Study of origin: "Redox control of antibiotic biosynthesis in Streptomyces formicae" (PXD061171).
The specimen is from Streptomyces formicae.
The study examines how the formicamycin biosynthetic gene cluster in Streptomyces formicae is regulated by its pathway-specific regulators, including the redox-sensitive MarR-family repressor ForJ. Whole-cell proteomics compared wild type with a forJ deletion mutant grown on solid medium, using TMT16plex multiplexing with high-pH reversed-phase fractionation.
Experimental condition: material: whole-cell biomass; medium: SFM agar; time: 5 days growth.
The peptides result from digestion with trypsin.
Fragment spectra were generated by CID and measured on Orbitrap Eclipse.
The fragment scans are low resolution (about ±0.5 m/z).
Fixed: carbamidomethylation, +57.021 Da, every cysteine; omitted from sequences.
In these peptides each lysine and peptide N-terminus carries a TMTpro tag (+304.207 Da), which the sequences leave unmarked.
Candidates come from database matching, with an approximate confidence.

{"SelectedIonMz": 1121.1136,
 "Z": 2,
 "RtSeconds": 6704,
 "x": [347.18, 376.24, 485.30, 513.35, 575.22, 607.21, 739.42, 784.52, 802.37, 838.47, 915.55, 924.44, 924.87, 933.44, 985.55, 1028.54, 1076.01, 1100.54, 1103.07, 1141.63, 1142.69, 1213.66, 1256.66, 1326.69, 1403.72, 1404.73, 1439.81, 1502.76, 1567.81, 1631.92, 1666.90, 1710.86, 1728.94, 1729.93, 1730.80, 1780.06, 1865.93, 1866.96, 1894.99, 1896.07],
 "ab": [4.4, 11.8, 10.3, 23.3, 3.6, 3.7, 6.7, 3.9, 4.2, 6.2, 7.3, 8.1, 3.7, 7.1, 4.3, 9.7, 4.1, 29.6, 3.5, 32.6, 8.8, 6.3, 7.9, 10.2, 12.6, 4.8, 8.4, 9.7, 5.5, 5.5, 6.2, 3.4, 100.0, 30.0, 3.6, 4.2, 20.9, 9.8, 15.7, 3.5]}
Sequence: AHPEVFDILLQVLDDGR, probability 0.50; AHPEVFDLLLQVLDDGR, probability 0.50
Neutral mass: 2240.213 Da
Peaks accounted for (best match): {"347.18": "y3+ +DGR", "575.22": "y5+ +LD", "802.37": "y7+ +QV", "915.55": "y8+ +L", "1028.54": "y9+ +L", "1141.63": "y10+ +I", "1256.66": "y11+ +D", "1403.72": "y12+ +F", "1502.76": "y13+ +V", "1631.92": "y14+ +E", "1728.94": "y15+ +P", "1865.93": "y16+ +H", "933.44": "y16++", "376.24": "b1+ +A", "513.35": "b2+ +H", "739.42": "b4+ +PE", "838.47": "b5+ +V", "985.55": "b6+ +F", "1100.54": "b7+ +D", "1213.66": "b8+ +I", "607.21": "b8++", "1326.69": "b9+ +L", "1439.81": "b10+ +L", "1567.81": "b11+ +Q", "1666.90": "b12+ +V", "1780.06": "b13+ +L", "1894.99": "b14+ +D", "1710.86": "y15-H2O+", "924.44": "y16-H2O++", "485.30": "a2+", "1142.69": "y10+ 13C", "1404.73": "y12+ 13C", "1729.93": "y15+ 13C", "1866.96": "y16+ 13C", "1896.07": "b14+ 13C"}